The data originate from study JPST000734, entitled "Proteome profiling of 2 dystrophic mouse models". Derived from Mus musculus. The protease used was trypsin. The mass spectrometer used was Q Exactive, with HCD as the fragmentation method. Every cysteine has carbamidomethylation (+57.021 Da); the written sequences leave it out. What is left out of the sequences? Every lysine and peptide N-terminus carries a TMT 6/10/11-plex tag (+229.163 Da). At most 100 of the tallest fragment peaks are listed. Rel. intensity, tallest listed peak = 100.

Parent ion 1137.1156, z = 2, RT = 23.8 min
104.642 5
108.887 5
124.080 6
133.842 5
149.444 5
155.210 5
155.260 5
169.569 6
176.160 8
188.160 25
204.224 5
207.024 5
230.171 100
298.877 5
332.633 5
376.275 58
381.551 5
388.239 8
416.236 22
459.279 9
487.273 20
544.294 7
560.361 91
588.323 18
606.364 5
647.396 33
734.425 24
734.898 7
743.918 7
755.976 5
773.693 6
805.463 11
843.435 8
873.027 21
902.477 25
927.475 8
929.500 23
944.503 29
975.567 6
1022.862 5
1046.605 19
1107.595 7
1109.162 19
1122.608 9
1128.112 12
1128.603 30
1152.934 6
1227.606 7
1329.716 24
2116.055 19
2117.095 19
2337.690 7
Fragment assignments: cleaved tag 230.171 | y1 376.275 | a2 388.239 | b2 416.236 | a3 459.279 | b3 487.273 | y3 560.361 | b4 588.323 | y4 647.396 | y5 734.425 | y6 805.463 | b7-NH3 927.475 | y17^2 929.500 | b7 944.503 | y8 975.567 | y9 1046.605 | precursor-H2O^2 1128.112 | precursor-NH3^2 1128.603 | b10 1227.606 | y12 1329.716
Assignment: GEATAERPGEAAVASSPSK (prob. 99%)
Modified residues: only the fixed ones; Elemental formula: C90[13C]8H163N25[15N]2O34; Monoisotopic mass: 2272.2065 Da; Mass error: +4.5 ppm; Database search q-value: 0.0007; From protein: Myristoylated alanine-rich C-kinase substrate (Marcks, P26645); Residues: 12-30; Species: Mus musculus; Observed mass: 2272.217 Da; Stretches of unproven order: G1-E2, A5-R7, P8-E10, A12-V13, P17-S18